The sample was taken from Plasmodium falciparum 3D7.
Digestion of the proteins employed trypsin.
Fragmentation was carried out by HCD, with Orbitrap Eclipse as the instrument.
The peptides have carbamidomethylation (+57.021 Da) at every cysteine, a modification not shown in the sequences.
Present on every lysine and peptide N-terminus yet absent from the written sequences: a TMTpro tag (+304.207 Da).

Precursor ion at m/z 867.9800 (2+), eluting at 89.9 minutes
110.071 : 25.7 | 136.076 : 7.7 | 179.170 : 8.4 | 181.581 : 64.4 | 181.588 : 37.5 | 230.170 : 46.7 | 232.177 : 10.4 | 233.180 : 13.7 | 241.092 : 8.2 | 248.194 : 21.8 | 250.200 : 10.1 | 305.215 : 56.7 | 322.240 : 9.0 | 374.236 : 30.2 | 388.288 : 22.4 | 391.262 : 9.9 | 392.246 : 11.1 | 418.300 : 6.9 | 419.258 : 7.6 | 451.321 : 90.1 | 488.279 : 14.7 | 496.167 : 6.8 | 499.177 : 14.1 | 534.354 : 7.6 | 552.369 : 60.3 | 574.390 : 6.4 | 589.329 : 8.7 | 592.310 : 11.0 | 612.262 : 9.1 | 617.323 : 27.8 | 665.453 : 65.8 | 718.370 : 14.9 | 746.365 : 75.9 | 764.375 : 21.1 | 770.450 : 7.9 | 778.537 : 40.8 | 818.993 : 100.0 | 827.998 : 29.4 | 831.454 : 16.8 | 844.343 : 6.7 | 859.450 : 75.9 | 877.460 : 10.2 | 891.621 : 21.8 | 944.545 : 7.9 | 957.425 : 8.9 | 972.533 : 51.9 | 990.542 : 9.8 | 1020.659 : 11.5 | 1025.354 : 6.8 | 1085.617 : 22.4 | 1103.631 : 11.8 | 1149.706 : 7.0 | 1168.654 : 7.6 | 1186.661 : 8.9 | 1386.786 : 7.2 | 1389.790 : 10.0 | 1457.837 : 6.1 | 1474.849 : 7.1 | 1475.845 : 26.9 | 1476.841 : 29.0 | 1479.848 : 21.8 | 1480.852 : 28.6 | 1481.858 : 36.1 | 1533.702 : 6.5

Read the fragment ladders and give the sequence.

Precursor neutral mass is 1733.945 Da (m/z 867.9800, charge state 2+).

Here is the y series, read from the C-terminus and starting from water plus a proton (19.018):
y1 451.321: +432.303 = K(+304.21)
y2 552.369: +101.048 = T
y3 665.453: +113.084 = L/I
y4 778.537: +113.084 = L/I
y5 891.621: +113.084 = L/I
y6 1020.659: +129.038 = E
y7 1149.706: +129.047 = E
Mass difference, last y ion to MH+: 585.25 = a gap, left open

With a proton (1.007) as the starting point, the b ladder from the N-terminus reads:
b ion 844.343: +843.336 = a gap, left open
b ion 957.425: +113.082 = L/I

Combined: {585.25}EELLLTK. These steps give only the mass of each gap. Each L may be isoleucine.

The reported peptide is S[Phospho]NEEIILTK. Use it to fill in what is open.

- [TMTpro]-S[Phospho]N: calculated 585.248, observed 585.25
Total: 1733.946 Da calculated, 1733.945 Da from the precursor.

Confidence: 99%
Labelled peaks: 818.993 is parent-H3PO4++; 451.321 is y1; 746.365 is b4-H3PO4; 859.450 is b5-H3PO4; 665.453 is y3; 552.369 is y2; 305.215 is whole tag; 972.533 is b6-H3PO4; 778.537 is y4; 617.323 is b3-H3PO4; 1085.617 is b7-H3PO4; 891.621 is y5; 488.279 is b2-H3PO4; 1020.659 is y6; 1186.661 is b8-H3PO4; 957.425 is b5; 534.354 is y2-H2O; 1149.706 is y7; 844.343 is b4